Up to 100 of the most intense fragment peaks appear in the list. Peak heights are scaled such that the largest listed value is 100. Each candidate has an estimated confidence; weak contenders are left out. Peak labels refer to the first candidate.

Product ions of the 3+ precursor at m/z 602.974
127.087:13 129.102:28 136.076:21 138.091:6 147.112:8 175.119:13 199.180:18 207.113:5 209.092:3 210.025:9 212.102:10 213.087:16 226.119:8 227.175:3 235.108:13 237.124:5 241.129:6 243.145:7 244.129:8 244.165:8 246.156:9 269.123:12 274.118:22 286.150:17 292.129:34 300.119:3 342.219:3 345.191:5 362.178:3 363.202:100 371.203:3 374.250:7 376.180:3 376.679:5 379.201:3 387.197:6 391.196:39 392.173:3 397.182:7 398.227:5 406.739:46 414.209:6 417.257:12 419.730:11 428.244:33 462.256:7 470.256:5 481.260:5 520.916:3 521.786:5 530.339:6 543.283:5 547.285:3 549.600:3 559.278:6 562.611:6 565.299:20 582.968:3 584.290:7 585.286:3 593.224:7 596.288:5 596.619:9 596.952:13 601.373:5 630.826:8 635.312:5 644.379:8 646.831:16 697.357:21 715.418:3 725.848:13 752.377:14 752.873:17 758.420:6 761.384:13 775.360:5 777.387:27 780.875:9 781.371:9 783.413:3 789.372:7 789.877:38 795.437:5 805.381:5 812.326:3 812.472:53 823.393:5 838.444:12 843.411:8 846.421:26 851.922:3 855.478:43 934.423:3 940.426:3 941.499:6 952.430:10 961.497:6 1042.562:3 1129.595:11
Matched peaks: y1 (175.119); y2 (246.156); y3 (374.250); y5 (601.373); y6 (715.418); y7 (812.472); y7^2 (406.739); y9 (1042.562); y9^2 (521.786); y10 (1129.595); y10^2 (565.299); y11^2 (646.831); y12^2 (697.357); y13^2 (761.384); b2 (286.150); b3 (414.209); y7-NH3 (795.437); y7-NH3^2 (398.227); y8-H2O^2 (462.256); y13-H2O^2 (752.377); y13-NH3^2 (752.873); b2-NH3 (269.123); b3-NH3 (397.182); imm. Y (136.076)
Possible identities:
* NK[Carbamyl]QTYSTEPNNLKAR (more likely than not)
* [Carbamyl]-NKQTYSTEPNNLKAR (less likely)
The site of the modification is ambiguous.
Measured neutral mass: 1805.900 Da

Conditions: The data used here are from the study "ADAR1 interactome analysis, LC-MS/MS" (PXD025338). Sample species: Homo sapiens. Recorded for this sample: strain: HEK-293T; material: cells. Protease for the digest: trypsin. Peptides were fragmented with HCD and the spectra were recorded on Q Exactive.